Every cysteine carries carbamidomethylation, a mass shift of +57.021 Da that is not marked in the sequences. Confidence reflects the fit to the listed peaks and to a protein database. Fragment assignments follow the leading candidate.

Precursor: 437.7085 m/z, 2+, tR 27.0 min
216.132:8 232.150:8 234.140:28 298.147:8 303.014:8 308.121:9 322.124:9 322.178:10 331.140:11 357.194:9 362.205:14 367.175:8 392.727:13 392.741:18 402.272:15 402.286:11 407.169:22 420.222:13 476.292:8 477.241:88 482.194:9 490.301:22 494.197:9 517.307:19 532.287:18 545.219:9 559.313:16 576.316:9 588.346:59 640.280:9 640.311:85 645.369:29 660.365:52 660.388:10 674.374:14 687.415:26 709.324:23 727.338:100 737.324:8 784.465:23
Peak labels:
* 727.338 = y(6)
* 477.241 = y(4)
* 640.311 = y(5)
* 234.140 = y(2)
* 709.324 = y(6)-H2O
* 407.169 = int(YGW)
* 420.222 = y(3)
* 331.140 = int(GWS)
* 494.197 = int(SYGW)
* 308.121 = int(SYG)
* 216.132 = y(2)-H2O
What it could be:
1. FSYGWSK (very high, 99%)
Modifications: none | Formula: C43H55N9O11 | Precursor mass error: +0.4 ppm | From protein: Signal peptidase I (CCNA_01629, A0A0H3C8K1) | Measured neutral mass: 873.402 Da | Residues whose order the peaks leave open: S6-K7

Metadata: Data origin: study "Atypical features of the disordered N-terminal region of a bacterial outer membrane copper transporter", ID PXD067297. organism=Caulobacter vibrioides NA1000. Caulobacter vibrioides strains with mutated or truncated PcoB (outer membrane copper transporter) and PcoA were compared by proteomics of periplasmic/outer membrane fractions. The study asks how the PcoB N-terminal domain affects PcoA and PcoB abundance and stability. Conditions of this sample: strain: NA1000; medium: PYE. Digestion was done with trypsin. Recorded on timsTOF Pro.